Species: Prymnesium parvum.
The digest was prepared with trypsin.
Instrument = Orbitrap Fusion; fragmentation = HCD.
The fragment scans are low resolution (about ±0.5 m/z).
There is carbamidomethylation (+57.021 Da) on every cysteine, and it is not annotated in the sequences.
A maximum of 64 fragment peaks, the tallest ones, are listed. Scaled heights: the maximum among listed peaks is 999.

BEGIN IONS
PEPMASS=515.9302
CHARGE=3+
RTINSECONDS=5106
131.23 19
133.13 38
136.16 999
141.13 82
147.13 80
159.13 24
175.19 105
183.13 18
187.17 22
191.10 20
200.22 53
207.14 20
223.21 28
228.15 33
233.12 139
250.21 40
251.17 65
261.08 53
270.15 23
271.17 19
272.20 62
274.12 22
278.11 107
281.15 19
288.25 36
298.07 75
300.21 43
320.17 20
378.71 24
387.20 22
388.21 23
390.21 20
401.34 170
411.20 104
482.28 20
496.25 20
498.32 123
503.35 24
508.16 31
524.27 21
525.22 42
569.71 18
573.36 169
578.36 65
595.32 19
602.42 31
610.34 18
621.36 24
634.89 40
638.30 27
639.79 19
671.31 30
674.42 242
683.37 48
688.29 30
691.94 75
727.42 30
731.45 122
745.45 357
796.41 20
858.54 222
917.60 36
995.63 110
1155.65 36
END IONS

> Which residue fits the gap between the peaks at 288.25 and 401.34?
A difference of 113.09 is observed; it matches leucine or isoleucine (L/I), residue mass 113.08.

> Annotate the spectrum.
{"y1 +R": 175.19, "y2 +L": 288.25, "y3 +L": 401.34, "y5 +GD": 573.36, "y6 +T": 674.42, "y7 +A": 745.45, "y8 +L": 858.54, "y9 +H": 995.63, "y10 +C": 1155.65, "y10++": 578.36, "y11++ +L": 634.89, "y12++ +N": 691.94, "b2 +YN": 278.11, "b5 +LCH": 688.29, "y7-H2O": 727.42, "b2-NH3": 261.08, "b5-NH3": 671.31, "a2": 250.21, "y9++ or y4-H2O": 498.32, "imm Y": 136.16}

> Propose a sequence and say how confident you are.
1) YNLCHLATGDLLR - 99%